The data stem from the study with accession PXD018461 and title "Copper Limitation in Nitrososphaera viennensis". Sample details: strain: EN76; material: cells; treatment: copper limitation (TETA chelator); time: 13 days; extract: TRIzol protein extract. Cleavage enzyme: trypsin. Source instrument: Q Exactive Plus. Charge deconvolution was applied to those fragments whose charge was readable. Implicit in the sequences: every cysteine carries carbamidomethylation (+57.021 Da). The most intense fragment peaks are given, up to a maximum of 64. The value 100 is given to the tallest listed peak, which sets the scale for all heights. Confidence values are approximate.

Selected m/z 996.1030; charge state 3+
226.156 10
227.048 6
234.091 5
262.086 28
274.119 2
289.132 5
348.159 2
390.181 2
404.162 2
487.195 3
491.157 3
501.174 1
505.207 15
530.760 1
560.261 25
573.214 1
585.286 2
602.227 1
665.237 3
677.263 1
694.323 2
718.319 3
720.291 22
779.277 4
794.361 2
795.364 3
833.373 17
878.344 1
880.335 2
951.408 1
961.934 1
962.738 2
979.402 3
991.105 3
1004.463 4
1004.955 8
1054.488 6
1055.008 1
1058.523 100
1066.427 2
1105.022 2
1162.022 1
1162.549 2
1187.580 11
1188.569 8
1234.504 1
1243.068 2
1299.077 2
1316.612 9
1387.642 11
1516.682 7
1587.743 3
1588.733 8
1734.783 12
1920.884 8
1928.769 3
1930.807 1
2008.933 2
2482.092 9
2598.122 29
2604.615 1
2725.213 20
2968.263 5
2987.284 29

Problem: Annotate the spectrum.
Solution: 560.261 -> y4; 720.291 -> y5 +C; 833.373 -> y6 +L; 1058.523 -> y8 +PK; 1187.580 -> y9 +E; 1316.612 -> y10 +E; 1387.642 -> y11 +A; 694.323 -> y11^2+; 1516.682 -> y12 +E; 1587.743 -> y13 +A; 794.361 -> y13^2+; 1734.783 -> y14 +F; 1920.884 -> y15 +W; 1004.463 -> y16^2+ +S; 2482.092 -> y20; 1299.077 -> y21^2+ +D; 2725.213 -> y22 +K; 262.086 -> b2 +TC; 390.181 -> b3 +K; 505.207 -> b4 +D; 665.237 -> b5 +C; 779.277 -> b6 +N; 880.335 -> b7 +T; 979.402 -> b8 +V; 1066.427 -> b9 +S; 1928.769 -> b16; 585.286 -> y9-18^2+; 487.195 -> b4-18; 1234.504 -> b10-18; 234.091 -> a2; 951.408 -> a8; 226.156 -> internal PK; 274.119 -> internal SW; 289.132 -> internal CK; 404.162 -> internal CKD; 491.157 -> internal DCNT

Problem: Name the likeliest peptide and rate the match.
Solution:
- TCKDCNTVSWFAEAEEPKLCPQCR (99%)

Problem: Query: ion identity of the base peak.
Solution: That's y8 at m/z 1058.523, in other words the last 8 residues (PKLCPQCR), charge 1+.

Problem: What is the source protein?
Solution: Uncharacterized protein (NVIE_012480, A0A060HPL3), residues 86 to 109.

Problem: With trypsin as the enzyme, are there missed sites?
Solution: The sequence shows 2: after K3 and K18.

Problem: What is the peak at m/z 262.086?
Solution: Assignment for m/z 262.086: b2, i.e. the first 2 residues (TC), charge 1+.